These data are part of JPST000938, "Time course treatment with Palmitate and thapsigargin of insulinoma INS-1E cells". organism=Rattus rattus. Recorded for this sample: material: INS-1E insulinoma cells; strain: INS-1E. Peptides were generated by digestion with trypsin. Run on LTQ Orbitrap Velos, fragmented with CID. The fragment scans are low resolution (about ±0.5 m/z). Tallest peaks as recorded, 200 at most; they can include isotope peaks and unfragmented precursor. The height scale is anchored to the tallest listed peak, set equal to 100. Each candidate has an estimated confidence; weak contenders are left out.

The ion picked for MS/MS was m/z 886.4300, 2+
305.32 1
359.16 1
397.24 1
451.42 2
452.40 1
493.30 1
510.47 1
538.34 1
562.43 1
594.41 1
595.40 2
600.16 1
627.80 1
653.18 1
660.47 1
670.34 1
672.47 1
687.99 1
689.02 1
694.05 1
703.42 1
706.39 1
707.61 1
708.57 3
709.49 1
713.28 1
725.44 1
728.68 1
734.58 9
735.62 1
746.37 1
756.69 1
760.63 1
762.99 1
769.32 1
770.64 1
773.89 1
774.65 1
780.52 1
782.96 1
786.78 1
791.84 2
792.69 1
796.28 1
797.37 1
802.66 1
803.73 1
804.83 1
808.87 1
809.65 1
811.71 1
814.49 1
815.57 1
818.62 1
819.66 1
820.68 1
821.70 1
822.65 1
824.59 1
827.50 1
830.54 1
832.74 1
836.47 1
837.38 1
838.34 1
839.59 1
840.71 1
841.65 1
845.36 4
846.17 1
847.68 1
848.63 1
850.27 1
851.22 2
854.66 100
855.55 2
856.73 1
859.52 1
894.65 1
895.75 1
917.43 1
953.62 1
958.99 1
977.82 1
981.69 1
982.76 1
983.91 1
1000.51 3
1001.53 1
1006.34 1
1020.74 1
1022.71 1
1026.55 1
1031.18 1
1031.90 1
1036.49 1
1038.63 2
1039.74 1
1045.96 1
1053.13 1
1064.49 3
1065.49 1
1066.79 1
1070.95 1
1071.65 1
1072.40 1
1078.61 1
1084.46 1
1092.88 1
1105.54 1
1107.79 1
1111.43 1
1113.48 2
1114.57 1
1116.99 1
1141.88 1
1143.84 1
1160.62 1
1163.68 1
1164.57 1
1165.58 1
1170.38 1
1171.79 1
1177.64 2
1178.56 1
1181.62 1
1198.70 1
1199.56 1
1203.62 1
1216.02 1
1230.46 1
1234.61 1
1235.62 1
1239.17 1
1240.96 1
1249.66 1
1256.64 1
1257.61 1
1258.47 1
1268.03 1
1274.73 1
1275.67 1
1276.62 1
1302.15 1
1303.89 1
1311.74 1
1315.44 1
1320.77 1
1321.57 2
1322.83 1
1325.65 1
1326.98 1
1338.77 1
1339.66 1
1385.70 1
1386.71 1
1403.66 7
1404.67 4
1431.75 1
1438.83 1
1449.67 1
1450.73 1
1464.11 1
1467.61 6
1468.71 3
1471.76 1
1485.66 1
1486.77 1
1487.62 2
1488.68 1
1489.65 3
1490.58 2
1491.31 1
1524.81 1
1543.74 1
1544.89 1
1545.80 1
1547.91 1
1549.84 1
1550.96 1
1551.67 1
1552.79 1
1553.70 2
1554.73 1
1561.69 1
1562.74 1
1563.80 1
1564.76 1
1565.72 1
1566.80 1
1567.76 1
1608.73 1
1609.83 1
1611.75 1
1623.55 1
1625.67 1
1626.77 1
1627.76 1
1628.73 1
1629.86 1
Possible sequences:
- [Acetyl]-M[Oxidation]DRLC[Carbamidomethyl]GSGELGSK[iTRAQ8plex] [90%]
Mods: acetylation on the N-terminus, oxidation on M1, carbamidomethylation on C5 and an iTRAQ 8-plex tag on K13
Calculated mass: 1770.8547 Da
Explained intensity: 8%
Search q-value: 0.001
Order taken from the database: M1-D2, R3-E9, G11-S12
Matched peaks:
451.42,y1
452.40,y1 iso1
595.40,y3
708.57,y4
709.49,y4 iso1
734.58,y11^2+
1064.49,b9
1065.49,b9 iso1